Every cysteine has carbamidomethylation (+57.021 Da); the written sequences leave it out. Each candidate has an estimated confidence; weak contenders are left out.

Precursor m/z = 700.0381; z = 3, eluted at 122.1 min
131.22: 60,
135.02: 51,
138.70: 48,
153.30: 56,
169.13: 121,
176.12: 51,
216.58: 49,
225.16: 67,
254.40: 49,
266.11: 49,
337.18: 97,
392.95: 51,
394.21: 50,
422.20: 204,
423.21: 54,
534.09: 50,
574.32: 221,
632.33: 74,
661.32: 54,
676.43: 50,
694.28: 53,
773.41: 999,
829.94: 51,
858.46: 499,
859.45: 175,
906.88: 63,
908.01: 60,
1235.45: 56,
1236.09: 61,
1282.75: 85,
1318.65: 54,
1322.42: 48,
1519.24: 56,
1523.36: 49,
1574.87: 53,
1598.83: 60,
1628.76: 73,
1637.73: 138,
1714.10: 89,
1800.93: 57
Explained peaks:
| m/z | ion |
|---|---|
| 574.32 | y12++ |
| 773.41 | y16++ |
| 829.94 | y17++ +L |
| 858.46 | y18++ +G |
| 908.01 | y19++ +V |
| 266.11 | b3-H2O |
| 422.20 | b5-H2O |
Sequence: EGPVGLP(ox)GIDGRP(ox)GPIGPAGPR - 30%

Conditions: Digestion enzyme: trypsin. The mass spectrometer used for acquisition was LTQ Orbitrap Velos.